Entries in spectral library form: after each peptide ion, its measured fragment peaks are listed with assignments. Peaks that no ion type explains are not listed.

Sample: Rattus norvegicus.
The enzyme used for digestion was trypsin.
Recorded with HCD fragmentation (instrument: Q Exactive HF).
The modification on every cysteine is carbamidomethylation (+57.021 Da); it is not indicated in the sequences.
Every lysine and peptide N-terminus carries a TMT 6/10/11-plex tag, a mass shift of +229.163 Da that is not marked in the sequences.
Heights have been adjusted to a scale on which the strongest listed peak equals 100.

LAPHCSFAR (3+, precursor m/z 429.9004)
110.072 31 imm. H
112.087 17 imm. R-NH3
120.081 8 imm. F
158.092 18 y(1)-NH3+
175.119 100 y(1)+
230.170 44 cleaved tag
315.260 16 a(1)+
343.254 30 b(1)+
393.229 5 y(3)+
395.137 4 internal CSF
414.292 40 b(2)+
480.258 9 y(4)+
511.349 6 b(3)+
630.394 29 b(4)-H2O+
640.282 23 y(5)+
Chance of being right: 99%